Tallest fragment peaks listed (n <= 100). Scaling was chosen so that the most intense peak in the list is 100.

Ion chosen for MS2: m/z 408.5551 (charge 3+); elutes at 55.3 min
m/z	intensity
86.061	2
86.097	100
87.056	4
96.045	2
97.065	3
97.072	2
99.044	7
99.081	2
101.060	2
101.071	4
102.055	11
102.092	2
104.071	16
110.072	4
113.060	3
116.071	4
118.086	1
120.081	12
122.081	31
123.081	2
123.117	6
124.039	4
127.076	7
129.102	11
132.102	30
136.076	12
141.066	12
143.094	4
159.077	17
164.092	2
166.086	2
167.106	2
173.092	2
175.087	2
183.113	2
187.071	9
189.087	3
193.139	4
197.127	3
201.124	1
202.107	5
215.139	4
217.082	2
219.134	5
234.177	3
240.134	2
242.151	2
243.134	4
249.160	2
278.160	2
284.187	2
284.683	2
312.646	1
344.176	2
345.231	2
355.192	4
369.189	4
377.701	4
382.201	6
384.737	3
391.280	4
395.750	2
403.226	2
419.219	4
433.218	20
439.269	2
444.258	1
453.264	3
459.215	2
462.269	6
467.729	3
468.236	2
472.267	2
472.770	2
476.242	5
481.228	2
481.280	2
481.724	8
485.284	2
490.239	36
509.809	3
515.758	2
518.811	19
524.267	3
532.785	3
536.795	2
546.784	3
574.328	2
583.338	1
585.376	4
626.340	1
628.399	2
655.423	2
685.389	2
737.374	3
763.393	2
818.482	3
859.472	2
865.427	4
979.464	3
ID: SEHRNLQNLL
Confidence in the match: 99%
Elemental formula: C51H86N18O17
Theoretical neutral mass: 1222.6418 Da
Bonds covered: 6 of 9
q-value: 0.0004
Measured neutral mass: 1222.643 Da
Ion assignments: imm. L/I (86.097), imm. N (87.056), imm. Q (101.071), imm. E (102.055), imm. H (110.072), y1 (132.102), a2 (189.087), b2 (217.082), b5++ (312.646), b6++ (369.189), b7++ (433.218), b8-NH3++ (481.724), b8++ (490.239), b9++ (546.784), b6 (737.374), b7 (865.427), b8 (979.464)

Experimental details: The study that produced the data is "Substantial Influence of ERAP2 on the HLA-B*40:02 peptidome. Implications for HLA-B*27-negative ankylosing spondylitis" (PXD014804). Organism of origin: Homo sapiens. The study asks how the aminopeptidase ERAP2 shapes the peptide repertoire presented by HLA-B*40:02, an MHC class I allele linked to ankylosing spondylitis. HLA-B*40:02-bound peptides from wild-type and CRISPR ERAP2-knockout C1R-B*40:02 transfectant cells were compared by label-free quantitative LC-MS/MS, with three independent preparations per cell line. Recorded for this sample: strain: HMy2.C1R transfected with HLA-B*40:02; material: B lymphoblastoid cells; extract: HLA class I-bound peptides (W6/32 immunoaffinity, acid elution). Data were acquired on peptides that had not been treated with a protease. Which instrument and fragmentation? Q Exactive and HCD.